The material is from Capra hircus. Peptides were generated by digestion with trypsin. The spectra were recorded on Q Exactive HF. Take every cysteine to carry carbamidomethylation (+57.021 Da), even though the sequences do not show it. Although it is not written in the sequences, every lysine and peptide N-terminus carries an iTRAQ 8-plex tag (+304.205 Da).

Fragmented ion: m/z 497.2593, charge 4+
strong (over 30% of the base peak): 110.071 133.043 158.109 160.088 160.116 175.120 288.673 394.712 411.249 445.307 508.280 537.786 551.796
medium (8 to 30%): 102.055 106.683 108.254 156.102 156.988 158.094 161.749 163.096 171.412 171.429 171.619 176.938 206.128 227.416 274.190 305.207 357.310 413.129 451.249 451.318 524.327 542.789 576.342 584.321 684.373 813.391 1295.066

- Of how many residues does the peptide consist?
  Residues: 14.

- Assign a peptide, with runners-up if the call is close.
  RDPDLNSAECLHVR (99%)

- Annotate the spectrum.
  y1 175.120
y2 274.190
y3 411.249
y3^2 206.128
y4 524.327
y5 684.373
y6 813.391
b2 576.342
b2^2 288.673
b4^2 394.712
b5^2 451.249
b6^2 508.280
b7^2 551.796
y1-NH3 158.094
b7-H2O^2 542.789
Imm-E 102.055
Imm-H 110.071
Imm-C(cam) 133.043

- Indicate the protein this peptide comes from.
  Complement factor I (CFI, A0A452DTU9), residues 243 to 256; number of other genes with the same peptide: 1.

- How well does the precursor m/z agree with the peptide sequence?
  Calc. m/z 497.2587, error +1.3 ppm.

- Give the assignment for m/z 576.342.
  It is b2 at m/z 576.342: the first 2 residues (RD), charge 1+.